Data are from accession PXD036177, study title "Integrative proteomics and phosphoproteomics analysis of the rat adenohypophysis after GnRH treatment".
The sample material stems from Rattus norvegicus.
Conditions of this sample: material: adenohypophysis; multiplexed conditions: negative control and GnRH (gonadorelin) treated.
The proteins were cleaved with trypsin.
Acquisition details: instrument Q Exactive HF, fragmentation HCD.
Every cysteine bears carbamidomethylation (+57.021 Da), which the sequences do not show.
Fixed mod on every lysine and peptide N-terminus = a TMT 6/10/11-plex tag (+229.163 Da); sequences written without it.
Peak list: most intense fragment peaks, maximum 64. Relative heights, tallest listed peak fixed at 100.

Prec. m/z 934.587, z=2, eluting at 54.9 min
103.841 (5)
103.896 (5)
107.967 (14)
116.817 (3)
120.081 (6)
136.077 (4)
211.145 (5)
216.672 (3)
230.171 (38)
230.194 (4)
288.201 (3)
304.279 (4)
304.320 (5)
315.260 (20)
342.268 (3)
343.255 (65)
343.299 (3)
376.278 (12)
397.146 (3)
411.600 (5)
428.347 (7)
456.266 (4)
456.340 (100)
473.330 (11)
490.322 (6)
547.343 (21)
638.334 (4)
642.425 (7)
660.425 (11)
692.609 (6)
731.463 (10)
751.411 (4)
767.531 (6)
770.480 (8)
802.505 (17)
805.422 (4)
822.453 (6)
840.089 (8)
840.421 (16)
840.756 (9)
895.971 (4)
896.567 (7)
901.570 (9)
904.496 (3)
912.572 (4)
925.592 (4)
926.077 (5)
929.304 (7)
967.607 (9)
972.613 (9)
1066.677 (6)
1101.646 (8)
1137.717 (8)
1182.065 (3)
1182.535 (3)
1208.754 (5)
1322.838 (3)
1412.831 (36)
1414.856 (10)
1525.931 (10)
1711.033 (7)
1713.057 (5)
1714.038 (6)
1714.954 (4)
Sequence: ILPTLEAVAALGNK
Probability correct: 99%
Not ruled out: none
Share of listed intensity explained: 67%; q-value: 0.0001
Identified fragments:
103.841 (5) n/a
103.896 (5) n/a
107.967 (14) n/a
116.817 (3) n/a
120.081 (6) n/a
136.077 (4) n/a
211.145 (5) LP internal
216.672 (3) n/a
230.171 (38) whole tag
230.194 (4) n/a
288.201 (3) n/a
304.279 (4) n/a
304.320 (5) n/a
315.260 (20) a(1)
342.268 (3) n/a
343.255 (65) b(1)
343.299 (3) n/a
376.278 (12) y(1)
397.146 (3) n/a
411.600 (5) n/a
428.347 (7) a(2)
456.266 (4) n/a
456.340 (100) b(2)
473.330 (11) n/a
490.322 (6) y(2)
547.343 (21) y(3)
638.334 (4) n/a
642.425 (7) n/a
660.425 (11) y(4)
692.609 (6) n/a
731.463 (10) y(5)
751.411 (4) n/a
767.531 (6) b(5)
770.480 (8) n/a
802.505 (17) y(6)
805.422 (4) n/a
822.453 (6) n/a
840.089 (8) n/a
840.421 (16) n/a
840.756 (9) n/a
895.971 (4) n/a
896.567 (7) b(6)
901.570 (9) y(7)
904.496 (3) n/a
912.572 (4) n/a
925.592 (4) precursor-H2O^2+
926.077 (5) precursor-NH3^2+
929.304 (7) n/a
967.607 (9) b(7)
972.613 (9) y(8)
1066.677 (6) b(8)
1101.646 (8) y(9)
1137.717 (8) b(9)
1182.065 (3) n/a
1182.535 (3) n/a
1208.754 (5) b(10)
1322.838 (3) n/a
1412.831 (36) y(12)
1414.856 (10) n/a
1525.931 (10) y(13)
1711.033 (7) n/a
1713.057 (5) n/a
1714.038 (6) n/a
1714.954 (4) n/a